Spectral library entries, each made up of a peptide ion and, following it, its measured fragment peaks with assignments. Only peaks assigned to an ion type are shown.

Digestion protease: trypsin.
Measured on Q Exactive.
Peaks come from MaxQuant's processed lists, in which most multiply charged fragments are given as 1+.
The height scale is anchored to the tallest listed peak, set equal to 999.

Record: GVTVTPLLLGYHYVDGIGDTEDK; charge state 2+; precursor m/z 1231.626
110.071 = 70 [Imm-H]
129.102 = 432 [a2]
130.086 = 217 [y1-17]
147.112 = 107 [y1]
157.097 = 165 [b2]
173.128 = 257 [internal VT-28]
183.149 = 124 [internal PL-28]
201.123 = 510 [internal VT]
211.144 = 393 [internal PL]
217.079 = 64 [internal DT]
240.133 = 891 [b3-18]
258.144 = 918 [b3]
262.140 = 419 [y2]
284.161 = 107 [internal TVT-18]
302.170 = 317 [internal TVT]
312.191 = 150 [internal TPL]
324.228 = 329 [internal PLL]
329.219 = 126 [a4]
339.203 = 467 [b4-18]
357.214 = 123 [b4]
358.151 = 171 [internal GYH]
425.274 = 84 [internal TPLL]
458.258 = 170 [b5]
492.227 = 457 [y4]
664.275 = 340 [y6]
834.376 = 999 [y8]
949.398 = 360 [y9]
1003.000 = 82 [y18^2]
1211.539 = 163 [y11]
1348.584 = 179 [y12]
1568.658 = 184 [y14]
Conf.: 0.99

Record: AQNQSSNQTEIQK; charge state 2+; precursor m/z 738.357
101.071 = 82 [Imm-Q]
129.102 = 276 [y1-18]
130.086 = 186 [y1-17]
147.112 = 340 [y1]
172.108 = 45 [a2]
183.075 = 577 [b2-17]
200.102 = 999 [b2]
242.148 = 102 [internal IQ]
243.108 = 452 [internal QN]
257.160 = 186 [y2-18]
258.143 = 391 [y2-17]
275.170 = 171 [y2]
297.118 = 103 [b3-17]
314.145 = 110 [b3]
330.140 = 59 [internal NQS]
388.254 = 228 [y3]
517.294 = 88 [y4]
572.779 = 56 [y10-18^2]
618.338 = 179 [y5]
729.373 = 40 [y6-17]
746.392 = 55 [y6]
860.439 = 69 [y7]
947.465 = 264 [y8]
1034.500 = 261 [y9]
1145.527 = 60 [y10-17]
1276.583 = 158 [y11]
Conf.: 0.99

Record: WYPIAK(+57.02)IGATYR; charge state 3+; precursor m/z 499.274
136.075 = 236 [Imm-Y]
158.092 = 54 [y1-17]
159.091 = 291 [Imm-W]
175.118 = 248 [y1]
282.180 = 278 [internal PIA]
321.153 = 64 [y2-17]
322.154 = 737 [a2]
382.893 = 64 [y10^3]
467.297 = 58 [internal PIAK(+57.02)]
567.285 = 777 [y5]
680.368 = 660 [y6]
865.484 = 330 [y7]
936.520 = 999 [y8]
1049.598 = 233 [y9]
1146.656 = 563 [y10]
Conf.: 0.90